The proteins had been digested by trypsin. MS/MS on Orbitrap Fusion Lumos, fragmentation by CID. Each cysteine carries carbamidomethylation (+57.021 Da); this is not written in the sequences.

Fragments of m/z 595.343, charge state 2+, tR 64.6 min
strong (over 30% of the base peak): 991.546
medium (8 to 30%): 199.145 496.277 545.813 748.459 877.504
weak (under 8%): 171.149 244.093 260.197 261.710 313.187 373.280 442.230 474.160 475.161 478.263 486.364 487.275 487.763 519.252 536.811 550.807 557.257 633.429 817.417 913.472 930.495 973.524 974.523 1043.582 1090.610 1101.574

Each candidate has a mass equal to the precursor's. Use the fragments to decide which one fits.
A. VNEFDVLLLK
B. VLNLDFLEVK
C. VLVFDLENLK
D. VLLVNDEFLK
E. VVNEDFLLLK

Answer: E (VVNEDFLLLK).

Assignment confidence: 0.99
Peak labels:
171.149,a2
199.145,b2
244.093,int. NE
260.197,y2
313.187,b3
373.280,y3
442.230,b4
486.364,y4
487.275,y8-H2O^2
487.763,y8-NH3^2
496.277,y8^2
536.811,y9-H2O^2
545.813,y9^2
557.257,b5
633.429,y5
748.459,y6
817.417,b7
877.504,y7
913.472,b8-NH3
930.495,b8
973.524,y8-H2O
974.523,y8-NH3
991.546,y8
1043.582,b9
1090.610,y9